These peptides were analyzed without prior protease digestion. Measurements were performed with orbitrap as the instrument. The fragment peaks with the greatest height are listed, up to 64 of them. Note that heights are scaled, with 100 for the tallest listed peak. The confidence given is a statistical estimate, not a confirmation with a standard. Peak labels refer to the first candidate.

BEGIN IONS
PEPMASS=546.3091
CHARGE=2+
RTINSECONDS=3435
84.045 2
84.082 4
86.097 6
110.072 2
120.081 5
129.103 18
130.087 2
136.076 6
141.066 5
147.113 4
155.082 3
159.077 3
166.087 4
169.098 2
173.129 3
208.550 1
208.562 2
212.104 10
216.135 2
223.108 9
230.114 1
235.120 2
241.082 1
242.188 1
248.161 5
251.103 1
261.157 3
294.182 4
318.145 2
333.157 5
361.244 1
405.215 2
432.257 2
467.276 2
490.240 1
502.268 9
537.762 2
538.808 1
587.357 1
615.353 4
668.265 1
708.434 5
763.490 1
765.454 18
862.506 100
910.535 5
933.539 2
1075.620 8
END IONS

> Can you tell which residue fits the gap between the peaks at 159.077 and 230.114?
They sit 71.037 apart, and that matches alanine (A) (residue mass 71.037).

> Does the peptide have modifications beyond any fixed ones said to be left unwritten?
Modifications to report: none.

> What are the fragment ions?
862.506 is y8, 129.103 is y1-H2O, 765.454 is y7, 212.104 is b3-H2O, 502.268 is int. PGYLA, 86.097 is L/I immonium, 136.076 is Y immonium, 248.161 is y2, 708.434 is y6, 141.066 is b2-H2O, 84.082 is K-NH3 immonium, 615.353 is int. PGYLAI, 147.113 is y1, 159.077 is b2, 155.082 is int. PG, 318.145 is int. PGY, 467.276 is y9++, 933.539 is y9, 130.087 is y1-NH3, 405.215 is int. GYLA, 169.098 is int. AP, 361.244 is y3, 230.114 is b3

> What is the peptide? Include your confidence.
ASAPGYLAITK
Certainty: 99%
Lower-ranked matches: none in contention